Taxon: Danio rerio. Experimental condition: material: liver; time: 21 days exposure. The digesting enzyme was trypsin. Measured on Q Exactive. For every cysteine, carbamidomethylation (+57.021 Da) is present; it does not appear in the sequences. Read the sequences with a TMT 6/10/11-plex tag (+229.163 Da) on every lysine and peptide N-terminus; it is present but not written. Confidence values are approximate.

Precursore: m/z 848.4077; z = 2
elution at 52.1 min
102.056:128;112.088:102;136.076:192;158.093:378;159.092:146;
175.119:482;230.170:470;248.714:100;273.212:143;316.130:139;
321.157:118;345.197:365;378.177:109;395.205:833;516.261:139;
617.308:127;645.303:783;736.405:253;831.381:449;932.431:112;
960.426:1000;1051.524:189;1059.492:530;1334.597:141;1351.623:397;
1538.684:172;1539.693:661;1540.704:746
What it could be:
* DNGEWEVIEGYR | 99%
Calculated mass: 1694.8103 Da
Matched intensity: 81%
Source protein: glutamate dehydrogenase [NAD(P)(+)] (glud1b, Q6P3L9)
Protein's organism: Danio rerio
Stretches of unproven order: N2-G3, I8-E9, G10-Y11
Labelled peaks:
y1+ +R	175.119
y3+ +GY	395.205
y6+ +VIE	736.405
y8+ +WE	1051.524
y11+ +NGE	1351.623
b1+ +D	345.197
b3+ +NG	516.261
b4+ +E	645.303
b5+ +W	831.381
b6+ +E	960.426
b7+ +V	1059.492
y1-NH3+	158.093
y2-NH3+	321.157
y3-NH3+	378.177
y11-NH3+	1334.597
a4+	617.308
a6+	932.431
internal-EW	316.130
E immonium	102.056
R-NH3 immonium	112.088
Y immonium	136.076
W immonium	159.092
cleaved tag	230.170